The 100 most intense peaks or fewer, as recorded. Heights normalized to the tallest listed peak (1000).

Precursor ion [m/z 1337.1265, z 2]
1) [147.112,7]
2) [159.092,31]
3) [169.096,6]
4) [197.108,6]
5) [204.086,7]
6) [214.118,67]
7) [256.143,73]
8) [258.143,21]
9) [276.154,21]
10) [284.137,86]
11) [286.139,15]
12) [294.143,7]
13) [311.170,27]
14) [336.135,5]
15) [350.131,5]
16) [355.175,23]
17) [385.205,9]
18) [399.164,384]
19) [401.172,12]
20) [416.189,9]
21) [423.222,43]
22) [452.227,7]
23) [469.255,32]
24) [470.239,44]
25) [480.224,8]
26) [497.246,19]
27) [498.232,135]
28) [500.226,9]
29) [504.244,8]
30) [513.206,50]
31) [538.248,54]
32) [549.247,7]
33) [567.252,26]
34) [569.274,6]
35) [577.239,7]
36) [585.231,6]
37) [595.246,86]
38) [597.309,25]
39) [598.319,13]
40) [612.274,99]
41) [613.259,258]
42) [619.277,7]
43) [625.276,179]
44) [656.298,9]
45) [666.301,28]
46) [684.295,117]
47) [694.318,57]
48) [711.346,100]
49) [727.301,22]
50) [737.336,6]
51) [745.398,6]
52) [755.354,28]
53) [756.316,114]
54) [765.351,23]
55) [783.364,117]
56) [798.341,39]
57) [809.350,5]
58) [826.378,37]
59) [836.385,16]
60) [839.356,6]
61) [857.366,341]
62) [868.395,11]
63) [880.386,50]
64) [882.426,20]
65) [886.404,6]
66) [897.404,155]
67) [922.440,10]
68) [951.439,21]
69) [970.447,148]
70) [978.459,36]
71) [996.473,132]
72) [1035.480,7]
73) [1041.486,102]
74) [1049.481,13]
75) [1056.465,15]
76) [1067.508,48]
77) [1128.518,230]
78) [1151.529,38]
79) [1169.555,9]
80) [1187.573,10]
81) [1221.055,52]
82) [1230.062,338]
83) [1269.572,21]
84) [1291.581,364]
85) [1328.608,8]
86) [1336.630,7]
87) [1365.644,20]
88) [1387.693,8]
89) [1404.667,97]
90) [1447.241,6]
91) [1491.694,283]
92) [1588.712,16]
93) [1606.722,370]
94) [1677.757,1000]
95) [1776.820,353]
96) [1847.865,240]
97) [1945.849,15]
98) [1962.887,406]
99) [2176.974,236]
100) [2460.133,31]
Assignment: VNPWDVDAVADSLYSAITMSDFEK, about even, 50% or VNPWDVDAVADSIYSAITMSDFEK, about even, 50%
The I/L forms fit the peaks equally well.
Fragment ions, assuming the first: 147.112 (y(1)), 276.154 (y(2)), 423.222 (y(3)), 538.248 (y(4)), 625.276 (y(5)), 756.316 (y(6)), 857.366 (y(7)), 970.447 (y(8)), 1041.486 (y(9)), 1128.518 (y(10)), 1291.581 (y(11)), 1404.667 (y(12)), 1491.694 (y(13)), 1606.722 (y(14)), 1677.757 (y(15)), 1776.820 (y(16)), 1847.865 (y(17)), 1962.887 (y(18)), 2176.974 (y(20)), 2460.133 (y(22)), 214.118 (b(2)), 311.170 (b(3)), 497.246 (b(4)), 612.274 (b(5)), 711.346 (b(6)), 897.404 (b(8)), 996.473 (b(9)), 1067.508 (b(10)), 1269.572 (b(12)), 258.143 (y(2)-H2O), 839.356 (y(7)-H2O), 1588.712 (y(14)-H2O), 1945.849 (y(18)-NH3), 294.143 (b(3)-NH3), 480.224 (b(4)-NH3), 595.246 (b(5)-NH3), 694.318 (b(6)-NH3), 880.386 (b(8)-NH3), 978.459 (b(9)-H2O), 469.255 (a(4)), 1328.608 (precursor-NH3^2), 256.143 (int(PW-CO)), 284.137 (int(PW)), 286.139 (int(VDA)), 350.131 (int(SDF)), 385.205 (int(VDAV)), 399.164 (int(PWD)), 498.232 (int(PWDV)), 513.206 (int(NPWD)), 613.259 (int(PWDVD)), 684.295 (int(PWDVDA)), 159.092 (Imm-W)

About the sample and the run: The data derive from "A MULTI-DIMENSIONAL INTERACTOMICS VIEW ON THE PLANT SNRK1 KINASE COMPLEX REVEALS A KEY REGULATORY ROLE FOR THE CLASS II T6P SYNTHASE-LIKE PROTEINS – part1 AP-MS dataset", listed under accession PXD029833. Source organism: Arabidopsis thaliana. Proteolytic enzyme: trypsin.